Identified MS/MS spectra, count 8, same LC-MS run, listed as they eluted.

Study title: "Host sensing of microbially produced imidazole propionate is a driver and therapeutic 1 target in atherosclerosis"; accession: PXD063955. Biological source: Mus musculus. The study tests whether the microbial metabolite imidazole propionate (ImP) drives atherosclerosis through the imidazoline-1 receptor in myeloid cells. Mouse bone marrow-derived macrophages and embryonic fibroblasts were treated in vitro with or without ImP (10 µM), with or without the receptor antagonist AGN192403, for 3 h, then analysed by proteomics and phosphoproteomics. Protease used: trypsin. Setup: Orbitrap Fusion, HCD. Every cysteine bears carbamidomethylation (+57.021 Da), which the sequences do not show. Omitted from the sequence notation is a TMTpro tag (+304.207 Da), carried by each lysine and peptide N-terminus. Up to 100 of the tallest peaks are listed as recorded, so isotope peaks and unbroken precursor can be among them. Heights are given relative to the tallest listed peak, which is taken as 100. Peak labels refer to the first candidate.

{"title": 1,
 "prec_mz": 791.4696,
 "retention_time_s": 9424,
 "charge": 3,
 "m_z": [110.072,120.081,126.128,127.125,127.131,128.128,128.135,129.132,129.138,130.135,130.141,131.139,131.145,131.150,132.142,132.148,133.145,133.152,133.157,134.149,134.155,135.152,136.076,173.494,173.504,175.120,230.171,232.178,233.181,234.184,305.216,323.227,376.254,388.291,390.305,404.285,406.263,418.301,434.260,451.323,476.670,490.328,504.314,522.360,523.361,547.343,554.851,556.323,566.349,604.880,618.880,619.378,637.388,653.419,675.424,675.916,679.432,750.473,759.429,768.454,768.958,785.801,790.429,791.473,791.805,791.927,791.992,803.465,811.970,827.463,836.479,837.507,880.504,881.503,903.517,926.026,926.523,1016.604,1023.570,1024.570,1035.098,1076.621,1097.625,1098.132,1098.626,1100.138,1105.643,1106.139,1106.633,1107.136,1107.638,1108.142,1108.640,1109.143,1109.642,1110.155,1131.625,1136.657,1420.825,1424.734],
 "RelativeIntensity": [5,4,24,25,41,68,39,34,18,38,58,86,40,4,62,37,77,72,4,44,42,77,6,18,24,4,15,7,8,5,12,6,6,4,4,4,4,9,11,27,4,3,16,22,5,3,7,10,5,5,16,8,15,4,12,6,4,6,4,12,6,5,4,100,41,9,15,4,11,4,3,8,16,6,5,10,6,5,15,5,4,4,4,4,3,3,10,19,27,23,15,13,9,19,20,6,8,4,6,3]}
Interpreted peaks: 451.323: y1 +K; 522.360: y2 +A; 637.388: y3 +D; 750.473: y4 +I; 837.507: y5 +S; 1023.570: y7 +GE; 1136.657: y8 +L; 434.260: b1 +E; 547.343: b2 +L; 490.328: b3^2 +K; 554.851: b4^2 +E; 618.880: b5^2 +Q; 675.424: b6^2 +L; 768.454: b8^2 +GE; 811.970: b9^2 +S; 926.026: b11^2 +ID; 619.378: y3-18; 803.465: b9-17^2; 406.263: a1; 785.801: p-17^3; 791.473: p^3; 305.216: intact tag; 126.128: reporter; 127.125: reporter; 127.131: reporter; 128.128: reporter; 128.135: reporter; 129.132: reporter; 129.138: reporter; 130.135: reporter; 130.141: reporter; 131.139: reporter; 131.145: reporter; 131.150: reporter; 132.142: reporter; 132.148: reporter; 133.145: reporter; 133.152: reporter; 133.157: reporter; 134.149: reporter; 134.155: reporter; 135.152: reporter; 523.361: y2 13C; 768.958: b8^2 13C; 791.805: p^3 13C; 926.523: b11^2 13C; 1024.570: y7 13C
Interpretation: ELKEQLGESIDAK, 0.99
PTMs: only the fixed ones; Calculated monoisotopic mass: 2371.3780 Da; Intensity explained: 74%; Residues the ladder does not order: G7-E8

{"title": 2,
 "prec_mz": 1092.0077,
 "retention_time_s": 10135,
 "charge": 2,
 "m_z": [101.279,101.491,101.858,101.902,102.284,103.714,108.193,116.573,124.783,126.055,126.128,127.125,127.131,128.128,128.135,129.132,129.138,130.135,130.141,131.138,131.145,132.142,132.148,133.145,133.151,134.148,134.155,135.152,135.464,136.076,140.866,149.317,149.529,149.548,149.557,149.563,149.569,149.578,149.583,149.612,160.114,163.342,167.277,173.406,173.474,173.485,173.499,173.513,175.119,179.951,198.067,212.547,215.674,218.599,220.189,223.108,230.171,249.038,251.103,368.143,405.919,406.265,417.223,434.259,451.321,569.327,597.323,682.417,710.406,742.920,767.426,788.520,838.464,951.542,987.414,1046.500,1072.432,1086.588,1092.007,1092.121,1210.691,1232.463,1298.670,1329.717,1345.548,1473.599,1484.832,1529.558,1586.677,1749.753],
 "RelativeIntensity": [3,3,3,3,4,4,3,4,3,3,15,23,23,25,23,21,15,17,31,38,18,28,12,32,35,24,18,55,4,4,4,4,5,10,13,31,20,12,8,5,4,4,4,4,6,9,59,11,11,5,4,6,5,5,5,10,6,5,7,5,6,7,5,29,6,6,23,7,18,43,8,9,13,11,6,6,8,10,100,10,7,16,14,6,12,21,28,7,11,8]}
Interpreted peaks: 175.119: y1 +R; 417.223: y4 +GGQ; 1072.432: y9; 1232.463: y10 +C; 1345.548: y11 +I; 1473.599: y13 +GA; 1586.677: y14 +L; 1749.753: y15 +Y; 434.259: b1 +E; 597.323: b2 +Y; 710.406: b3 +L; 767.426: b4 +G; 838.464: b5 +A; 951.542: b6 +I; 406.265: a1; 569.327: a2; 682.417: a3; 1092.007: p^2; 136.076: immonium Y; 126.128: reporter; 127.125: reporter; 127.131: reporter; 128.128: reporter; 128.135: reporter; 129.132: reporter; 129.138: reporter; 130.135: reporter; 130.141: reporter; 131.138: reporter; 131.145: reporter; 132.142: reporter; 132.148: reporter; 133.145: reporter; 133.151: reporter; 134.148: reporter; 134.155: reporter; 135.152: reporter
Interpretation: EYLGAICSCTCFGGQR, 0.99
PTMs: only the fixed ones; Calculated monoisotopic mass: 2181.9930 Da; Intensity explained: 62%; Residues the ladder does not order: S8-F12, G13-Q15

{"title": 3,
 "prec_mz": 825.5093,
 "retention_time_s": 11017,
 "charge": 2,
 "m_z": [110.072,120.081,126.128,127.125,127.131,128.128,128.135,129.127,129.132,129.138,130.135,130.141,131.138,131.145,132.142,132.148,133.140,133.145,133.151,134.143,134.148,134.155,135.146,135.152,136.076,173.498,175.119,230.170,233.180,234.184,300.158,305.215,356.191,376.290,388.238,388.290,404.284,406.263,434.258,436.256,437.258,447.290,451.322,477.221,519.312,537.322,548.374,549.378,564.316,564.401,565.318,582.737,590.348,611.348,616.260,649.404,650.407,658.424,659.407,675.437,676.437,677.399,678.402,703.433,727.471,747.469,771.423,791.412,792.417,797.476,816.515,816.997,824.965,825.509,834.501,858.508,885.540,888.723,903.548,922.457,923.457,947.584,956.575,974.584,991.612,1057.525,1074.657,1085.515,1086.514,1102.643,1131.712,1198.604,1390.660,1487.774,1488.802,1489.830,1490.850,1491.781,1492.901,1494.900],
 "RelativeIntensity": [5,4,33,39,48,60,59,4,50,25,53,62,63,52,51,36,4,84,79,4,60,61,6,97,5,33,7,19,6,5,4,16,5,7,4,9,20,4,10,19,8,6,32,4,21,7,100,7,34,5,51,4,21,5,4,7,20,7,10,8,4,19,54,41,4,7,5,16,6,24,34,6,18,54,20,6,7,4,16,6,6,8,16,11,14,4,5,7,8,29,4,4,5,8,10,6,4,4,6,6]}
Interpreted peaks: 451.322: y1 +K; 548.374: y2 +P; 747.469: y4 +AQ; 834.501: y5 +S; 947.584: y6 +L; 1131.712: y8 +AL; 404.284: b1 +V; 519.312: b2 +D; 590.348: b3 +A; 703.433: b4 +L; 816.515: b5 +L; 903.548: b6 +S; 974.584: b7 +A; 1102.643: b8 +Q; 658.424: y3-18; 659.407: y3-17; 885.540: b6-18; 956.575: b7-18; 376.290: a1; 675.437: a4; 816.997: p-17^2; 825.509: p^2; 300.158: int(DAL); 305.215: intact tag; 126.128: reporter; 127.125: reporter; 127.131: reporter; 128.128: reporter; 128.135: reporter; 129.127: reporter; 129.132: reporter; 129.138: reporter; 130.135: reporter; 130.141: reporter; 131.138: reporter; 131.145: reporter; 132.142: reporter; 132.148: reporter; 133.140: reporter; 133.145: reporter; 133.151: reporter; 134.143: reporter; 134.148: reporter; 134.155: reporter; 135.146: reporter; 135.152: reporter; 549.378: y2 13C; 676.437: a4 13C
Interpretation: VDALLSAQPK, 0.99
PTMs: only the fixed ones; Calculated monoisotopic mass: 1649.0009 Da; Intensity explained: 74%; Residues the ladder does not order: none

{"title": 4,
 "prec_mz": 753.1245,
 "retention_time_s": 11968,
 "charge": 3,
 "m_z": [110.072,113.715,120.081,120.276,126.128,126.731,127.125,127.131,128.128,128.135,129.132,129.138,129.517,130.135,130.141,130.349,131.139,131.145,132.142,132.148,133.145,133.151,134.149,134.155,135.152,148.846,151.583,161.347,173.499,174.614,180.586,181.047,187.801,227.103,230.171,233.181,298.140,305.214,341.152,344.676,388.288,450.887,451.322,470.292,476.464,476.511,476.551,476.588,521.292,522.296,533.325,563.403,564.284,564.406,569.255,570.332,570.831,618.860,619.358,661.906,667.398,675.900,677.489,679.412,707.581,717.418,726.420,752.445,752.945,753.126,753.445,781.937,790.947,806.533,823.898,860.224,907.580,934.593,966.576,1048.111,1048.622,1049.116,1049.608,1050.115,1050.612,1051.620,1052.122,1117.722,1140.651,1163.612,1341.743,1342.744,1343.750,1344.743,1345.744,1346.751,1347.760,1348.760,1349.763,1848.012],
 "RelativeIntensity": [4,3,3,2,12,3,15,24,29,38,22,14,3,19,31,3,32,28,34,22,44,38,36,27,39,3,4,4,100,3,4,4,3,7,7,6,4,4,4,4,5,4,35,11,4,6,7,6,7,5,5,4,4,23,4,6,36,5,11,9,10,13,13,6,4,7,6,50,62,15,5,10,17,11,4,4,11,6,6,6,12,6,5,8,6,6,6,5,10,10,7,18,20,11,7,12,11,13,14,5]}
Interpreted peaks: 451.322: y1 +K; 564.406: y2 +L; 677.489: y3 +I; 806.533: y4 +E; 907.580: y5 +T; 1117.722: y7 +PL; 717.418: y10^2 +DSN; 470.292: b3^2 +KSD; 1140.651: b5 +SN; 570.831: b5^2; 619.358: b6^2 +P; 675.900: b7^2 +L; 726.420: b8^2 +T; 790.947: b9^2 +E; 781.937: b9-18^2; 753.126: p^3; 305.214: intact tag; 126.128: reporter; 127.125: reporter; 127.131: reporter; 128.128: reporter; 128.135: reporter; 129.132: reporter; 129.138: reporter; 130.135: reporter; 130.141: reporter; 131.139: reporter; 131.145: reporter; 132.142: reporter; 132.148: reporter; 133.145: reporter; 133.151: reporter; 134.149: reporter; 134.155: reporter; 135.152: reporter
Interpretation: KSDSNPLTEILK, 0.99
PTMs: only the fixed ones; Calculated monoisotopic mass: 2256.3511 Da; Intensity explained: 55%; Residues the ladder does not order: K1-S2, S4-N5

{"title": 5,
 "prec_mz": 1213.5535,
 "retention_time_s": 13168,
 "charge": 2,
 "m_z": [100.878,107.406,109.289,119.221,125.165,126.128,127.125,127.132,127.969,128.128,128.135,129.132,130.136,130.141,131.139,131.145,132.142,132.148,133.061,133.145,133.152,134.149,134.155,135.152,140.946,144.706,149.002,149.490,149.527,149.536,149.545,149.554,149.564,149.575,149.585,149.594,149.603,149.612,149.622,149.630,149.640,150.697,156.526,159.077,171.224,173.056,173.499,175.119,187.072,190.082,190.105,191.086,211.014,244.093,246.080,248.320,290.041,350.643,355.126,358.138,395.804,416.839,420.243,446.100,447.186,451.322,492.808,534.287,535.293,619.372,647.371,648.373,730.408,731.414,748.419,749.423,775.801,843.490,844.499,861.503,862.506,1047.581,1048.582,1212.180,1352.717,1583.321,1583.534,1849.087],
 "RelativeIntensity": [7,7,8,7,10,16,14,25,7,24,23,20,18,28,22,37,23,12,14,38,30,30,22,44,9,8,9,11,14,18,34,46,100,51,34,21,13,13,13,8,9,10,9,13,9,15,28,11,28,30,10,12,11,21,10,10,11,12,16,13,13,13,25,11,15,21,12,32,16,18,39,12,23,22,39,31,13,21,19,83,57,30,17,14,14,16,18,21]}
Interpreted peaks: 190.082: y2 +GN; 447.186: y5 +AGE; 420.243: b1 +D; 534.287: b2 +N; 647.371: b3 +L; 748.419: b4 +T; 861.503: b5 +L; 1047.581: b6 +W; 173.056: y2-17; 358.138: y4-18; 730.408: b4-18; 843.490: b5-18; 619.372: a3; 244.093: int(GEG); 126.128: reporter; 127.125: reporter; 127.132: reporter; 128.128: reporter; 128.135: reporter; 129.132: reporter; 130.136: reporter; 130.141: reporter; 131.139: reporter; 131.145: reporter; 132.142: reporter; 132.148: reporter; 133.145: reporter; 133.152: reporter; 134.149: reporter; 134.155: reporter; 135.152: reporter; 535.293: b2 13C; 648.373: b3 13C; 731.414: b4-18 13C; 749.423: b4 13C; 844.499: b5-18 13C; 862.506: b5 13C; 1048.582: b6 13C
Interpretation: DNLTLWTSDQQDEEAGEGN, 0.90
PTMs: only the fixed ones; Calculated monoisotopic mass: 2425.0842 Da; Intensity explained: 55%; Residues the ladder does not order: T7-E14, A15-E17, G18-N19

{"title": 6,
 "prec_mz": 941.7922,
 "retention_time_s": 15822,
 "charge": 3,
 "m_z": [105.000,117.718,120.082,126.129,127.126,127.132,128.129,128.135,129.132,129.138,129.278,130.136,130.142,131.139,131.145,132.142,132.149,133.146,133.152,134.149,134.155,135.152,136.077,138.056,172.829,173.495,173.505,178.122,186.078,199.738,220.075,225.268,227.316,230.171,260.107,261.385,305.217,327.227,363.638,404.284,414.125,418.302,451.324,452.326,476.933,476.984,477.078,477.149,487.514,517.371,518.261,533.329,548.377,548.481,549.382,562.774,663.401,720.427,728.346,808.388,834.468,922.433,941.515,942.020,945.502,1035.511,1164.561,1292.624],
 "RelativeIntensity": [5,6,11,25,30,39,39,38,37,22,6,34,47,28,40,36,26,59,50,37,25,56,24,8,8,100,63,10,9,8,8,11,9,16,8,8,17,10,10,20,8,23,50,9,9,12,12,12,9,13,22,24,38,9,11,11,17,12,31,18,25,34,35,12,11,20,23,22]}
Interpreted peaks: 451.324: y1 +K; 663.401: y3 +PD; 720.427: y4 +G; 834.468: y6 +GG; 418.302: b1 +I; 533.329: b2 +D; 808.388: b4 +CD; 922.433: b5 +N; 1035.511: b6 +L; 1164.561: b7 +E; 1292.624: b8 +Q; 945.502: y7-17; 120.082: immonium F; 136.077: immonium Y; 305.217: intact tag; 126.129: reporter; 127.126: reporter; 127.132: reporter; 128.129: reporter; 128.135: reporter; 129.132: reporter; 129.138: reporter; 130.136: reporter; 130.142: reporter; 131.139: reporter; 131.145: reporter; 132.142: reporter; 132.149: reporter; 133.146: reporter; 133.152: reporter; 134.149: reporter; 134.155: reporter; 135.152: reporter; 452.326: y1 13C
Interpretation: IDCDNLEQYFMQQGGGPDK, 0.99
PTMs: only the fixed ones; Calculated monoisotopic mass: 2822.3501 Da; Intensity explained: 64%; Residues the ladder does not order: C3-D4, Y9-Q13, P17-D18

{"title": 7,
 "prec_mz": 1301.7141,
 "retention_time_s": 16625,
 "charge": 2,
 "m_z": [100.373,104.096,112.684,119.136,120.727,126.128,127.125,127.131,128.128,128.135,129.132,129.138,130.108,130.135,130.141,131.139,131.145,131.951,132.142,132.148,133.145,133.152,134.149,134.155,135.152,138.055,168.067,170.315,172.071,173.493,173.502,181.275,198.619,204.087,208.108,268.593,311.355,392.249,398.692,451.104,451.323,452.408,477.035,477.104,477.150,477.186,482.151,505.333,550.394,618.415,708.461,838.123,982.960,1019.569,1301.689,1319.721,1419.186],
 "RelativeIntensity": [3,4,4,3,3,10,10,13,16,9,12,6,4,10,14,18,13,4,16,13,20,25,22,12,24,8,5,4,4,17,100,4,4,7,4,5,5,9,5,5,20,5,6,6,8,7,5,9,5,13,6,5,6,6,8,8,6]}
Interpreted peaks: 451.323: y1 +K; 550.394: y2 +V; 708.461: y4 +GT; 392.249: b1 +S; 505.333: b2 +L; 618.415: b3 +L; 1319.721: b9; 126.128: reporter; 127.125: reporter; 127.131: reporter; 128.128: reporter; 128.135: reporter; 129.132: reporter; 129.138: reporter; 130.135: reporter; 130.141: reporter; 131.139: reporter; 131.145: reporter; 132.142: reporter; 132.148: reporter; 133.145: reporter; 133.152: reporter; 134.149: reporter; 134.155: reporter; 135.152: reporter
Interpretation: SLLTLEDNELGSGNFGTVK, 0.90
PTMs: only the fixed ones; Calculated monoisotopic mass: 2601.4147 Da; Intensity explained: 55%; Residues the ladder does not order: T4-E9, L10-F15, G16-T17

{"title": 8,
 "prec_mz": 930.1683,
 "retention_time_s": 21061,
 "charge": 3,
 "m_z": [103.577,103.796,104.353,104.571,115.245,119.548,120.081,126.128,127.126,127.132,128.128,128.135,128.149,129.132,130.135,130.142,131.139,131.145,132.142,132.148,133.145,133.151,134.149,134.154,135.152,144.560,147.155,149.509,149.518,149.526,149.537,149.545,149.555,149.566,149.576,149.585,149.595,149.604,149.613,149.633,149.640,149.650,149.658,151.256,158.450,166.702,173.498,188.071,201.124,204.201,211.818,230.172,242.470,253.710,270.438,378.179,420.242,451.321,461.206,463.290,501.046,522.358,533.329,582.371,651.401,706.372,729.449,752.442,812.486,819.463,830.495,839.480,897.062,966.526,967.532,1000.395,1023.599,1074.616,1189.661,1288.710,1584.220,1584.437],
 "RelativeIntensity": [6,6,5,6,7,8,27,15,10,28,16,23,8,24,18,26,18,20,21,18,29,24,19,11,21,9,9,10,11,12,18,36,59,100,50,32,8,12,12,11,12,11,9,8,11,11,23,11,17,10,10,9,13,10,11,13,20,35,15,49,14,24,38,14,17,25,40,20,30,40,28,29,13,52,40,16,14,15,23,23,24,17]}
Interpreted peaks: 451.321: y1 +K; 522.358: y2 +A; 651.401: y3 +E; 752.442: y4 +T; 839.480: y5 +S; 1023.599: y7 +AL; 420.242: b1 +D; 533.329: b2 +I; 729.449: b4 +PV; 830.495: b5 +T; 1074.616: b7 +IM; 1189.661: b8 +D; 1288.710: b9 +V; 812.486: b5-18; 461.206: int(TIMD); 120.081: immonium F; 126.128: reporter; 127.126: reporter; 127.132: reporter; 128.128: reporter; 128.135: reporter; 129.132: reporter; 130.135: reporter; 130.142: reporter; 131.139: reporter; 131.145: reporter; 132.142: reporter; 132.148: reporter; 133.145: reporter; 133.151: reporter; 134.149: reporter; 134.154: reporter; 135.152: reporter
Interpretation: DIPVTIMDVFDQSALSTEAK, 0.99
PTMs: only the fixed ones; Calculated monoisotopic mass: 2787.4861 Da; Intensity explained: 44%; Residues the ladder does not order: P3-V4, I6-M7, F10-S13, A14-L15